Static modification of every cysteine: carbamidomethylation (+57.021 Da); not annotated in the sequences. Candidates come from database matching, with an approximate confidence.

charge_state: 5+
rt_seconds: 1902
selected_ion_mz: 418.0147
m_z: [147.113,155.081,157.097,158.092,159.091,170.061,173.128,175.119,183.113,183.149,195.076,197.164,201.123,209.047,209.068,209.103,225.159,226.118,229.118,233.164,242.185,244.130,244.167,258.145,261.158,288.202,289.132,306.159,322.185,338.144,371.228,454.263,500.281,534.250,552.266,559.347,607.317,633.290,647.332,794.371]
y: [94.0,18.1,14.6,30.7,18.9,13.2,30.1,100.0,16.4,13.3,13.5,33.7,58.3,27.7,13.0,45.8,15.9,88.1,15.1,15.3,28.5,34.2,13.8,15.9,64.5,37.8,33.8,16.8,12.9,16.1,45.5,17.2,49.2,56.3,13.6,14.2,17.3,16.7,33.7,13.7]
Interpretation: KLEM(ox)DLKDLEAHIDSANK [probable]
Precursor error: -2.0 ppm
Bond coverage: 7 of 17
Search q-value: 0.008
Source protein: Myosin-9 (MYH9, P35579)
Residues: 1614-1631
Organism: Homo sapiens
Measured neutral mass: 2085.037 Da
Residues the ladder does not order: K1-L2, M4-D5, L6-H12, D14-A16
Peak assignments: y1 at 147.11 | y2 at 261.16 | y5 at 534.25 | y6 at 647.33 | b2 at 242.19 | b3 at 371.23 | b5 at 633.29 | y2-17 at 244.13 | b2-17 at 225.16 | b4-64 at 454.26 | internal AHI at 322.19 | internal EAH at 338.14

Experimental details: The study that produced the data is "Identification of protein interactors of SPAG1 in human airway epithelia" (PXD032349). Sample: Homo sapiens. Proteolysis was carried out with trypsin. These are HCD spectra acquired on Q Exactive HF.